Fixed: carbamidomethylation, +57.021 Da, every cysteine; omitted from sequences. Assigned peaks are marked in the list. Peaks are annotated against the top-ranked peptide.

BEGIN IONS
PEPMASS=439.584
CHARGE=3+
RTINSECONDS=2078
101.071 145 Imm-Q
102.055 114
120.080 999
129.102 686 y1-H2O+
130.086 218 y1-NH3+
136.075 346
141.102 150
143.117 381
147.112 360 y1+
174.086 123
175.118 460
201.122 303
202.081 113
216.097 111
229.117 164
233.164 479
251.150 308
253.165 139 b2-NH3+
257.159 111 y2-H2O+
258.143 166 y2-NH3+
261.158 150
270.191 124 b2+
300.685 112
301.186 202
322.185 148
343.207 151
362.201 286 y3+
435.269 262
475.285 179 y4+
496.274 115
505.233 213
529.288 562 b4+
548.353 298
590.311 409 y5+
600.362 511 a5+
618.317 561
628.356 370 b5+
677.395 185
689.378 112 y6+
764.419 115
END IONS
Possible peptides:
- IRVCVVDLSQK (prob. 99%)
PTMs: only the fixed ones
Monoisotopic mass: 1315.7282 Da
Intensity explained: 40%
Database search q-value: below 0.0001
From protein: UDP-glucose 6-dehydrogenase (PTTT1_LOCUS43523, A0A8J9SGH1)
Residues: 1-11

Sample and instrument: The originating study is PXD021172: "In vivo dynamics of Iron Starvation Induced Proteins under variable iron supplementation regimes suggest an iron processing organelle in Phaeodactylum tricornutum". Taxon: Phaeodactylum tricornutum. Sample conditions: material: cells. The enzyme used for digestion was trypsin. Which instrument? Q Exactive Plus.